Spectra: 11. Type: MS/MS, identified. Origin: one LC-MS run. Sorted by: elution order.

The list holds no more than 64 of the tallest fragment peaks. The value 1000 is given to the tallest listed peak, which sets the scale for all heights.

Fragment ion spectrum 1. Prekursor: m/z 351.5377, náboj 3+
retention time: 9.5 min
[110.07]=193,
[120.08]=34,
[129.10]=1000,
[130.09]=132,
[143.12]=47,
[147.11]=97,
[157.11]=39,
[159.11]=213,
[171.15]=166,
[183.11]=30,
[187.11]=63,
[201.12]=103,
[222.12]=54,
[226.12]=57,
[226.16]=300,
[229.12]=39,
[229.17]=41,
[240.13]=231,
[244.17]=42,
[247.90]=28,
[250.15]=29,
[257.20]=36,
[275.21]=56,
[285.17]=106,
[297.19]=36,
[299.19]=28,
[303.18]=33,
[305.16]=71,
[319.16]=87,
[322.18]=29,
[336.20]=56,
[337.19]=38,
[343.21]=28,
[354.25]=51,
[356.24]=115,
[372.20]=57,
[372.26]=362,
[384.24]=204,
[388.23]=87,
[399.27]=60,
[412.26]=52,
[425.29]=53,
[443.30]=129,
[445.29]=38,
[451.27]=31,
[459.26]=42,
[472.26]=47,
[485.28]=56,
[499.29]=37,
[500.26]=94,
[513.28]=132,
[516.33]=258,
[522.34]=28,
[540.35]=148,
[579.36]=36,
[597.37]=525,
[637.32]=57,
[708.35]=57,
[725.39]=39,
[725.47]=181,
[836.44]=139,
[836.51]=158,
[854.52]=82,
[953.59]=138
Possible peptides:
1) RSQQHAKVV (0.90)
Protein's organism: Homo sapiens
Matched peaks: 110.07: immonium H; 500.26: b4; 319.16: b5^2; 708.35: b6; 372.20: b3; 637.32: b5; 472.26: a4; 459.26: b8-H2O^2
Likely co-fragmented peptide: RQVEPPAKK [z=3] - 147.11: y1; 275.21: y2; 285.17: b2; 384.24: b3; 443.30: y4; 513.28: b4; 540.35: y5

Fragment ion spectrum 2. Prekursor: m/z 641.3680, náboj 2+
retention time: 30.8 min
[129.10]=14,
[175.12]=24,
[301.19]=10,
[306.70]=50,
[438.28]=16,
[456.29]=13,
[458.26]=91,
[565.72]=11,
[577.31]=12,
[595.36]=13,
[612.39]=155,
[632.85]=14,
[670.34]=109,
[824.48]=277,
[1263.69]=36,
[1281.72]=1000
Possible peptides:
1) KTLDPDPAIRR (0.90)
Protein's organism: Homo sapiens
Matched peaks: 1281.72: prec; 824.48: y7; 612.39: y5; 670.34: b6; 458.26: b4; 306.70: y5^2; 175.12: y1; 438.28: PAIR internal; 632.85: prec-NH3^2; 595.36: y5-NH3

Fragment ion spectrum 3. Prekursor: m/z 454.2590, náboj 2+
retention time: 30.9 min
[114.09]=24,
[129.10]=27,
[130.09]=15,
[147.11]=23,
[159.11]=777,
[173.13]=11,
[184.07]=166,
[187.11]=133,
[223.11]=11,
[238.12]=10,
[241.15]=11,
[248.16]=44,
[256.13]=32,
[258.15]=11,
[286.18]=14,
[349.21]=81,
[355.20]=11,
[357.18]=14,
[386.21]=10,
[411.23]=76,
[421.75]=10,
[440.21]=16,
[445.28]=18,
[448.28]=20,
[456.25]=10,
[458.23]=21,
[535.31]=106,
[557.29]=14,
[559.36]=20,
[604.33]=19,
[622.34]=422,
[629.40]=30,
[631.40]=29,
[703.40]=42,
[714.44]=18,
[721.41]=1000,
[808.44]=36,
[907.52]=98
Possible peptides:
1) SVVSSVTTK (0.99)
Protein's organism: Homo sapiens
Matched peaks: 721.41: y7; 159.11: a2; 622.34: y6; 187.11: b2; 535.31: y5; 907.52: prec; 349.21: y3; 248.16: y2; 703.40: y7-H2O; 129.10: y1-H2O; 147.11: y1; 448.28: y4; 604.33: y6-H2O; 130.09: y1-NH3; 286.18: b3; 355.20: b4-H2O

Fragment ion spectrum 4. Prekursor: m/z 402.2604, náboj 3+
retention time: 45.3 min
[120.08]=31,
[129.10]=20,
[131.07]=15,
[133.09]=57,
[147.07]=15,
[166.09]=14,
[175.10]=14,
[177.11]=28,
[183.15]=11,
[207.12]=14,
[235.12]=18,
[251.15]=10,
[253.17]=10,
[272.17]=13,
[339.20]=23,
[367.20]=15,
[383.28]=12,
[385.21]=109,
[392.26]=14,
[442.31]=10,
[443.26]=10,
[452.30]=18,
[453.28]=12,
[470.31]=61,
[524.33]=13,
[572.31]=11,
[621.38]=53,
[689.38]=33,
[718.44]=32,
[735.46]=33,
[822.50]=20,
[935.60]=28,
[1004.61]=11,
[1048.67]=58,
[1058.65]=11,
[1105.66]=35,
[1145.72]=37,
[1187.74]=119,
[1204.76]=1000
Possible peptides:
1) RLLSPPLRPR (0.90)
Protein's organism: Homo sapiens
Matched peaks: 1204.76: prec; 470.31: b4; 1048.67: y9; 621.38: y5-NH3; 735.46: y6; 718.44: y6-NH3; 822.50: y7; 452.30: b4-H2O; 524.33: y4-NH3; 272.17: y2; 383.28: b3; 453.28: b4-NH3; 253.17: b2-NH3; 442.31: a4

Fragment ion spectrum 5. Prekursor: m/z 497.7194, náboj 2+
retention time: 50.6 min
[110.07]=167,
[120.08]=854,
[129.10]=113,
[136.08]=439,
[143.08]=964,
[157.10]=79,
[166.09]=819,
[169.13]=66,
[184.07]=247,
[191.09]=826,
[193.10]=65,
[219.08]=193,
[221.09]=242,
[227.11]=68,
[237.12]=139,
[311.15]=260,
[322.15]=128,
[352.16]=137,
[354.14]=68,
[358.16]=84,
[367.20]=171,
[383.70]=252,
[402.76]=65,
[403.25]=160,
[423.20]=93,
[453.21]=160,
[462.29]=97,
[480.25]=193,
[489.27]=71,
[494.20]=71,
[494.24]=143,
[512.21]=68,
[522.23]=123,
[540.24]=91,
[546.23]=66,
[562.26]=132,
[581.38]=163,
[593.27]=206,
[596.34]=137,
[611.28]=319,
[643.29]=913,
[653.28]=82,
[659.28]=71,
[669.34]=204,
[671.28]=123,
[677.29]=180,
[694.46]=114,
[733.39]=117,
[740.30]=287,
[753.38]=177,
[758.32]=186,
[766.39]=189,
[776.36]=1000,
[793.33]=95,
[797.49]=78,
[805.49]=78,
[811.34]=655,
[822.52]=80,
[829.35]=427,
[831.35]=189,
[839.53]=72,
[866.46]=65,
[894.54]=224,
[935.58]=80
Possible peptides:
1) SMVDHTSAF (0.99)
Protein's organism: Homo sapiens
Matched peaks: 776.36: y7; 120.08: immonium F; 191.09: a2; 166.09: y1; 811.34: b8-H2O; 829.35: b8; 740.30: b7-H2O; 219.08: b2; 677.29: y6; 110.07: immonium H; 453.21: VDHT internal; 237.12: y2; 352.16: VDH internal; 562.26: y5; 671.28: b6; 653.28: b6-H2O; 659.28: y6-H2O; 354.14: DHT internal
Likely co-fragmented peptide: YGMPSTHAM [z=2] - 221.09: b2; 358.16: y3; 546.23: y5; 643.29: y6; 831.35: y8

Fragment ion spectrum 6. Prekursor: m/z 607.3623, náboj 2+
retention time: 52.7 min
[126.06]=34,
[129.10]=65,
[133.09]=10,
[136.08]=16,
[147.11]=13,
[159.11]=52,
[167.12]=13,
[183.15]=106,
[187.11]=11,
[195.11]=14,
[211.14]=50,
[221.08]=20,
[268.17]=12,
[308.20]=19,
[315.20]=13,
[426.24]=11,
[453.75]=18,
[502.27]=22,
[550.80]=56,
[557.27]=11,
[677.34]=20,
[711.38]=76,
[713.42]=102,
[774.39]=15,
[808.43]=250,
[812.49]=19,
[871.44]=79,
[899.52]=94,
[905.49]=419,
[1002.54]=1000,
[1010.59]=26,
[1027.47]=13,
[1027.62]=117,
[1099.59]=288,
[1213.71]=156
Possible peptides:
1) SVKSVPENLLK (0.90)
Protein's organism: Homo sapiens
Matched peaks: 1213.71: prec; 1027.62: y9; 713.42: y6; 899.52: y8; 129.10: y1-H2O; 159.11: a2; 1010.59: y9-NH3; 812.49: y7; 315.20: b3; 147.11: y1; 187.11: b2

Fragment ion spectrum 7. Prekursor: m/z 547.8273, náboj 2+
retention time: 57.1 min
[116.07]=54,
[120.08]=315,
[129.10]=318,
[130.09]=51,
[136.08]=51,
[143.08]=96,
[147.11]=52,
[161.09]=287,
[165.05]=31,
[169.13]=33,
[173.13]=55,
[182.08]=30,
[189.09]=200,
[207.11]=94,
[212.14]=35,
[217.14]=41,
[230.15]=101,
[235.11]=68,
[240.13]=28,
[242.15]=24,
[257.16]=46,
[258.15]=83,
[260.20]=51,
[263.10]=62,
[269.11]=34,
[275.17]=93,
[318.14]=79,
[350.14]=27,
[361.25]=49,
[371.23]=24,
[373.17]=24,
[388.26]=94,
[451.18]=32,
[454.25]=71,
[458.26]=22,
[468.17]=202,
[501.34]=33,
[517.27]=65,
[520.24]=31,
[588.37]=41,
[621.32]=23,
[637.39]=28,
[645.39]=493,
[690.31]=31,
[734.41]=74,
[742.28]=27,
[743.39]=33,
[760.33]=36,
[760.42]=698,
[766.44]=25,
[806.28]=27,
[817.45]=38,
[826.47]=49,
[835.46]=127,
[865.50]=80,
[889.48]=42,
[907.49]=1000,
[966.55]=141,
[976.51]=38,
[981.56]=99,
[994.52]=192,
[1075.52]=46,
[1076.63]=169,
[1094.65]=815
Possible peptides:
1) KTVEYITKL (0.90)
Protein's organism: Homo sapiens
Matched peaks: 1094.65: prec; 966.55: y8; 835.46: b7; 230.15: b2; 865.50: y7; 734.41: b6; 260.20: y2; 136.08: immonium Y; 361.25: y3; 817.45: b7-H2O; 212.14: b2-H2O; 637.39: y5; 766.44: y6; 621.32: b5; 458.26: b4
Likely co-fragmented peptide: TSFDGSLIQK [z=2] - 147.11: y1; 189.09: b2; 275.17: y2; 388.26: y3; 451.18: b4; 501.34: y4; 588.37: y5; 645.39: y6; 760.42: y7; 907.49: y8; 994.52: y9

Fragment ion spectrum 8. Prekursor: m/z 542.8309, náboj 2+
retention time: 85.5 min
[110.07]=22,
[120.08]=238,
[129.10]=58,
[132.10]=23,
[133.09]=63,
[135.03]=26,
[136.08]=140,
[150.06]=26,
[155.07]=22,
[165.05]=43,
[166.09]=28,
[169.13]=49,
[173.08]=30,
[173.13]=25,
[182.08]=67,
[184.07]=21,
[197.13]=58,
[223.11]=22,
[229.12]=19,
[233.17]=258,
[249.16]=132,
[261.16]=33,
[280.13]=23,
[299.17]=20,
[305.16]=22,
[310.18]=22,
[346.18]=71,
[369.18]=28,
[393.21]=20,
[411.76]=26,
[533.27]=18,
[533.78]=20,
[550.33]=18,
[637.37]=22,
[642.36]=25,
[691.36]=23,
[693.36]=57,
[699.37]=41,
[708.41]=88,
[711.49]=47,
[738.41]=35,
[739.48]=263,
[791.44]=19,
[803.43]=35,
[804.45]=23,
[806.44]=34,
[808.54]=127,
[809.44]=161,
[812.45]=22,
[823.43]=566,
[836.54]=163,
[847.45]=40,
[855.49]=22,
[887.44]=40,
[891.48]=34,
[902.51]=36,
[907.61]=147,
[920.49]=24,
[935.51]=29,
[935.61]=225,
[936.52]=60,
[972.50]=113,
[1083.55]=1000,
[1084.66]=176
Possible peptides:
1) KIRDLLPVM (0.85)
Protein's organism: Homo sapiens
Matched peaks: 739.48: b6; 935.61: b8; 1084.66: prec; 836.54: b7; 907.61: a8; 808.54: a7; 346.18: y3; 711.49: a6; 150.06: y1
Likely co-fragmented peptide: FIDASRLVY [z=2] - 182.08: y1; 261.16: b2; 637.37: y5; 708.41: y6; 823.43: y7; 902.51: b8; 936.52: y8

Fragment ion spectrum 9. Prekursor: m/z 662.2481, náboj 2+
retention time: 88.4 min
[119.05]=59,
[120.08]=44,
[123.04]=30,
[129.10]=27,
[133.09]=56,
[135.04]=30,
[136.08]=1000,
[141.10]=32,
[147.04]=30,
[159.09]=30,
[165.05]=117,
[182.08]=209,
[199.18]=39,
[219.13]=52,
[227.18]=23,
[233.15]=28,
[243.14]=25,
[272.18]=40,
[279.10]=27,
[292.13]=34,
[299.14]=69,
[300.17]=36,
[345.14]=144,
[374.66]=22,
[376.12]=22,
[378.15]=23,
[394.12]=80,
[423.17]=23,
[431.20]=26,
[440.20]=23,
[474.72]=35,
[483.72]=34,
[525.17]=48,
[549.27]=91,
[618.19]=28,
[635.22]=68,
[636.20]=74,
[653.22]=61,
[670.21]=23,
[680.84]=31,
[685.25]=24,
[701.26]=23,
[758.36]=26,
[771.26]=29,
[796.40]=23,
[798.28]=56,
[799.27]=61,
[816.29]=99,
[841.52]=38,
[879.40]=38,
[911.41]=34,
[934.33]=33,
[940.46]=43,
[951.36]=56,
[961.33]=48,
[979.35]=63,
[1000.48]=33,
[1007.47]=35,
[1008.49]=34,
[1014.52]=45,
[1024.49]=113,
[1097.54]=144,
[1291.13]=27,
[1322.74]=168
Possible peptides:
1) QMYDDYYYY (0.99)
Protein's organism: Homo sapiens
Matched peaks: 136.08: immonium Y; 182.08: y1; 345.14: y2; 816.29: b6; 394.12: YDD internal; 636.20: b5-NH3; 635.22: b5-H2O; 979.35: b7; 799.27: b6-NH3; 653.22: b5; 798.28: b6-H2O; 961.33: b7-H2O; 525.17: MYDD internal; 279.10: YD internal; 423.17: b3

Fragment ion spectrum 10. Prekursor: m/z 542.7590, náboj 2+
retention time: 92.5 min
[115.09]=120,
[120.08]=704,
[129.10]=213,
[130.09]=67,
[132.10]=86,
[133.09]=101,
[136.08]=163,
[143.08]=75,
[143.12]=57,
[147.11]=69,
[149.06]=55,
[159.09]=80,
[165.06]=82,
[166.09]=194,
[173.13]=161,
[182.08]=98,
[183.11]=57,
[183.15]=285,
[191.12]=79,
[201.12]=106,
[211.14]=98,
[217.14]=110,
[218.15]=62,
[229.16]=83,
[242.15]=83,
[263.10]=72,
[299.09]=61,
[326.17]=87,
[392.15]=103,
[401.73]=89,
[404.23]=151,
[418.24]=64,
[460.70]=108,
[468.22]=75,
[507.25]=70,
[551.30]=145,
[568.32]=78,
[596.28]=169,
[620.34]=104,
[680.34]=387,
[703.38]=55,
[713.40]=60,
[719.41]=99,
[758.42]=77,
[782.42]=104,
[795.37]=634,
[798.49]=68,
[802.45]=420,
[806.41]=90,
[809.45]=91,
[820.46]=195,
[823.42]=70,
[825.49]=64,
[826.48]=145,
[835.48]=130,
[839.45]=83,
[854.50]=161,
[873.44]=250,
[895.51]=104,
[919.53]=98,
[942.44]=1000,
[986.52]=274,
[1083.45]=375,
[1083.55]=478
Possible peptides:
1) AAFDEFWAK (0.99)
Protein's organism: Homo sapiens
Matched peaks: 942.44: y7; 120.08: immonium F; 795.37: y6; 680.34: y5; 129.10: y1-H2O; 404.23: y3; 551.30: y4; 115.09: a2; 201.12: y2-NH3; 392.15: FDE internal; 159.09: immonium W; 143.08: b2; 147.11: y1; 130.09: y1-NH3; 218.15: y2

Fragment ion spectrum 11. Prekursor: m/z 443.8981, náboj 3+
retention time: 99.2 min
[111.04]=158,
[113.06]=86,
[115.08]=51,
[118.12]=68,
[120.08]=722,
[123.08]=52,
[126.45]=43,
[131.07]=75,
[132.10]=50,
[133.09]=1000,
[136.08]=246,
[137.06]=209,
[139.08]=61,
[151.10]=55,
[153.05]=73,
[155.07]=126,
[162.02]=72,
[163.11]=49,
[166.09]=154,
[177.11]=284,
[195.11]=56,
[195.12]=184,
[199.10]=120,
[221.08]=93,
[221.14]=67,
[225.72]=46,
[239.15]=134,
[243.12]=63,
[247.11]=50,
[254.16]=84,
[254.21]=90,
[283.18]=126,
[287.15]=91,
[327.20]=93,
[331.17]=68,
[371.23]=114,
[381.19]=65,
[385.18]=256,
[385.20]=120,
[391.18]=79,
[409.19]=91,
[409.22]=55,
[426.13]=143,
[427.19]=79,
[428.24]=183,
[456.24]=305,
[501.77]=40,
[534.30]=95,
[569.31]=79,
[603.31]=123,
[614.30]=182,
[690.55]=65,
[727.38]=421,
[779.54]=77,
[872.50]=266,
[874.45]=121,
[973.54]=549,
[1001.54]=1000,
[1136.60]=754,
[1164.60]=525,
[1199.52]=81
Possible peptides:
1) RPMAFLREYF (0.99)
Protein's organism: Homo sapiens
Matched peaks: 1001.54: b8; 1136.60: a9; 120.08: immonium F; 973.54: a8; 1164.60: b9; 727.38: y5; 456.24: b4; 872.50: b7; 136.08: immonium Y; 428.24: a4; 614.30: y4; 166.09: y1; 603.31: b5; 874.45: y6; 385.20: b3; 254.16: b2

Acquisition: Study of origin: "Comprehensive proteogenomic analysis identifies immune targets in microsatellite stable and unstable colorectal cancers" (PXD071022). organism=Homo sapiens. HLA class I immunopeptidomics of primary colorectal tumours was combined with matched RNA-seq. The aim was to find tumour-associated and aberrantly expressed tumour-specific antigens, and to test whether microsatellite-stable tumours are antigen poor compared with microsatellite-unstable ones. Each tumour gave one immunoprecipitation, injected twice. The sample: material: primary tumor tissue (colon); clinical group: colorectal adenocarcinoma; extract: HLA class I peptides (W6/32 immunoprecipitation). Digestion enzyme: none used. The peptides were measured on Orbitrap Ascend.